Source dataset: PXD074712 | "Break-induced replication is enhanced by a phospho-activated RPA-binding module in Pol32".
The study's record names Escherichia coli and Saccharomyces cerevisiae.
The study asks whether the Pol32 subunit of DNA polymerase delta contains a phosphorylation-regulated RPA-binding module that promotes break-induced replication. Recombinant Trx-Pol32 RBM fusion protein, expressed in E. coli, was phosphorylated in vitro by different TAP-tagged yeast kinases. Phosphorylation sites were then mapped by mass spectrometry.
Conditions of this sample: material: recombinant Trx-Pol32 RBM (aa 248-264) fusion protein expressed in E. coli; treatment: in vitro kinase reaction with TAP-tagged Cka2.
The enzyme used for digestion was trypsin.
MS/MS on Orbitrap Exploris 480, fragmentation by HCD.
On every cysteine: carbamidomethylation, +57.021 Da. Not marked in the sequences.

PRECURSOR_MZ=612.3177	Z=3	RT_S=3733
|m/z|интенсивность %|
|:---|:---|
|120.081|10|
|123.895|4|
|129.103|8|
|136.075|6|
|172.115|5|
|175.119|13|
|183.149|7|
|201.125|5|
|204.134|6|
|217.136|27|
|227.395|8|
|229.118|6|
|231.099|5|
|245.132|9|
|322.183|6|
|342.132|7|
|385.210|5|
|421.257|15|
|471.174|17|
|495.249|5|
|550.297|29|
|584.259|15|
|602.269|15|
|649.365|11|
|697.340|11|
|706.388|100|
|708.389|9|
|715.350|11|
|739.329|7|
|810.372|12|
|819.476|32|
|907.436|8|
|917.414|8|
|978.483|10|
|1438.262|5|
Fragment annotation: imm(F) at 120.081; y1 at 175.119; int. IS at 201.125; int. VE at 229.118; b2 at 231.099; y2 at 322.183; b3-H2O at 342.132; int. DVLG at 385.210; y3 at 421.257; b4-H2O at 471.174; y4 at 550.297; b5-H2O at 584.259; b5 at 602.269; y5 at 649.365; b6-H2O at 697.340; y6 at 706.388; b6 at 715.350; y7 at 819.476; b8 at 917.414
Possible sequences:
#1 ETEELISDVLGVEVFR | 99%
PTMs: none
Monoisotopic mass: 1833.9360 Da
Intensity explained: 70%
Bond coverage: 11 of 15
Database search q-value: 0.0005
Species: Saccharomyces cerevisiae
Precursor neutral mass: 1833.931 Da